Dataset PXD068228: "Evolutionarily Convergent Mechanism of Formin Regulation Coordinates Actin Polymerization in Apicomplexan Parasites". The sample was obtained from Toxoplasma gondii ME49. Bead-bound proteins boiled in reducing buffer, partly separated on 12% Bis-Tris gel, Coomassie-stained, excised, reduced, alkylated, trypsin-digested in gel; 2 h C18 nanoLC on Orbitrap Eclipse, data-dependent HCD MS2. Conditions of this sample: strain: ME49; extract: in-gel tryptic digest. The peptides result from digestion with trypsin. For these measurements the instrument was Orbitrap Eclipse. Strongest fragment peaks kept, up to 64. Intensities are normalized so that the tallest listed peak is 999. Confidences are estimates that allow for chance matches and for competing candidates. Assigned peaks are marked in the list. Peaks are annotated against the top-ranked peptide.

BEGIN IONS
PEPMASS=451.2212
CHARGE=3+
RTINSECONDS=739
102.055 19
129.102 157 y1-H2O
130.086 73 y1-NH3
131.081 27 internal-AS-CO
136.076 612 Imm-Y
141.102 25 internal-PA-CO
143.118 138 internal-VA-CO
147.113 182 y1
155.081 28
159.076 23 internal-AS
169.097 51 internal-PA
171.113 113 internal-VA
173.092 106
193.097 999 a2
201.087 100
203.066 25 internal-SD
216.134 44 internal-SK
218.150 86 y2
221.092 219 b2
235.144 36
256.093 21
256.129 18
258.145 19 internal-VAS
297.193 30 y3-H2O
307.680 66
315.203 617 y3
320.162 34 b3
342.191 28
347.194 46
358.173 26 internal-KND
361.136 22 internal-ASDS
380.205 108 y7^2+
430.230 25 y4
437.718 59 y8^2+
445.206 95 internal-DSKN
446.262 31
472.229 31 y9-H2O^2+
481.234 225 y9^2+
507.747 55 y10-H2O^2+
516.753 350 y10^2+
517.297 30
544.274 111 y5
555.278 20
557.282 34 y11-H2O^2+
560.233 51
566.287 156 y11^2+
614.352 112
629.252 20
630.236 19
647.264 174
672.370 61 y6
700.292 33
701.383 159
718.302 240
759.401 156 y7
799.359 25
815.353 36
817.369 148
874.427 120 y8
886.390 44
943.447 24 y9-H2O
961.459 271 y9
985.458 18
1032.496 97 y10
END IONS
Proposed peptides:
  GYVASDSKNDPAK (99%)
Modifications: none
Elemental formula: C57H90N16O22
Theoretical neutral mass: 1350.6416 Da
Error: +0.2 ppm
Cleavages seen: 11 of 12
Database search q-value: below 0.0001
Taxon: Toxoplasma gondii